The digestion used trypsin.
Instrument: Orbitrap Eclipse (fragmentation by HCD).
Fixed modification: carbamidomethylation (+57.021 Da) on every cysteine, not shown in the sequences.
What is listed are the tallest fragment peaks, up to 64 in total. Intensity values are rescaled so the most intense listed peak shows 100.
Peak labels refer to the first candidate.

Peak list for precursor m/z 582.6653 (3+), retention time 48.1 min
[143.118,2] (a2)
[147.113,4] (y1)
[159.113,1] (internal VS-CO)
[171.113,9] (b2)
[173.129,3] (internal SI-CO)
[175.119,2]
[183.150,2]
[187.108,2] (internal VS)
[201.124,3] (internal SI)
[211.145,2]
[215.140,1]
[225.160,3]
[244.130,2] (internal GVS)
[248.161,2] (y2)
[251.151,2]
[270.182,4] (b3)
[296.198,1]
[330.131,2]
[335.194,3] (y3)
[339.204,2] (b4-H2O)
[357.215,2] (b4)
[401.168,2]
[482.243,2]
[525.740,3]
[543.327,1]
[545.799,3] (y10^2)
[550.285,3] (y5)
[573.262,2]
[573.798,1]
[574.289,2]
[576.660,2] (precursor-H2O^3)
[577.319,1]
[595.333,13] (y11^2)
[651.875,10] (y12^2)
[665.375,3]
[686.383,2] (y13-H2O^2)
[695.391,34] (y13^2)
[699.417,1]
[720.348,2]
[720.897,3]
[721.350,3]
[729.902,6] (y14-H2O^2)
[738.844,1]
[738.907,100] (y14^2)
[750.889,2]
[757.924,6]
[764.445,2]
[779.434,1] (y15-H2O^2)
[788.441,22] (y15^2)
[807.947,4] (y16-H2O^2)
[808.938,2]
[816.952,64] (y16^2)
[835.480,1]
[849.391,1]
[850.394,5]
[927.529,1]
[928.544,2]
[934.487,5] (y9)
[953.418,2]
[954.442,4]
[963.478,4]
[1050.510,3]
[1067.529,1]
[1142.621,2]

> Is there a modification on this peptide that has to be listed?
No.

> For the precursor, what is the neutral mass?
1744.974 Da; that is (m/z − 1.00728) times 3.

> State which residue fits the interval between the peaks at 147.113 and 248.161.
The observed gap, 101.048, agrees with the residue mass of threonine (T), 101.048.

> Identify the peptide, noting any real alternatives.
LGVSSIVRPSSISQSTK, near certain

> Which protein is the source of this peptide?
Phosphatidate cytidylyltransferase, mitochondrial (Tamm41, G3HVG5), residues 291 to 307.